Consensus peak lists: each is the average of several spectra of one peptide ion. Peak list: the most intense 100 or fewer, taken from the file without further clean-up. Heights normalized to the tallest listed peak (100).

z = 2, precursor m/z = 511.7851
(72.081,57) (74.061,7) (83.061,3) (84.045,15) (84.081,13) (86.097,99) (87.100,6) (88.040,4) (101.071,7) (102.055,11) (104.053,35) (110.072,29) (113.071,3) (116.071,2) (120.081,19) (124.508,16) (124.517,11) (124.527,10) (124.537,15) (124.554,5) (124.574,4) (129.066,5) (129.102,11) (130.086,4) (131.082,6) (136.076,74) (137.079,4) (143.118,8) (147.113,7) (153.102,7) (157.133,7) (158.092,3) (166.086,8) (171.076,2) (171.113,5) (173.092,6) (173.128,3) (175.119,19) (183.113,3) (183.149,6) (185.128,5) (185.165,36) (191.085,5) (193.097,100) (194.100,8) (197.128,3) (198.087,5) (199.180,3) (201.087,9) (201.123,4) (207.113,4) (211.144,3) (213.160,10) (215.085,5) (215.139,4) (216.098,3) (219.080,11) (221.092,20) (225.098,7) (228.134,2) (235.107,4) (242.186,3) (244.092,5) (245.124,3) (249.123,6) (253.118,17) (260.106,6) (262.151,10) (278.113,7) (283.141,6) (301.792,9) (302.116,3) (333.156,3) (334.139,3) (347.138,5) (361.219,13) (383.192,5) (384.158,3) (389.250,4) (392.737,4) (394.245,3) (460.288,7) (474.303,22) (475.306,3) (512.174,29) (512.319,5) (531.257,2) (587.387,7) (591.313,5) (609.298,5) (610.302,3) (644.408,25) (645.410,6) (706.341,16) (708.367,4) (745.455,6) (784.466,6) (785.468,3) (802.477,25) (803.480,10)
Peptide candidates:
  GYGTGLLVSR | almost certain
Modifications: none
Molecular formula: C45H75N13O14
Share of listed intensity explained: 56%
Backbone bonds with an ion: 8 of 9
Peak labels:
72.081 V immonium
74.061 T immonium
86.097 L/I immonium
87.100 L/I immonium+i
136.076 Y immonium
137.079 Y immonium+i
143.118 internal GL-CO
158.092 y1-NH3
171.113 internal GL
175.119 y1
185.165 internal LV-CO
193.097 a2
194.100 a2+i
198.087 internal GTG-H2O
213.160 internal LV
216.098 internal GTG
221.092 b2
245.124 y2-NH3
260.106 b3-H2O
262.151 y2
278.113 b3
361.219 y3
392.737 y8-H2O^2
474.303 y4
475.306 y4+i
531.257 b6-H2O
587.387 y5
644.408 y6
645.410 y6+i
745.455 y7
784.466 y8-H2O
785.468 y8-H2O+i
802.477 y8
803.480 y8+i

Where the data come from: The sample is from Escherichia coli. Dissociation method: HCD.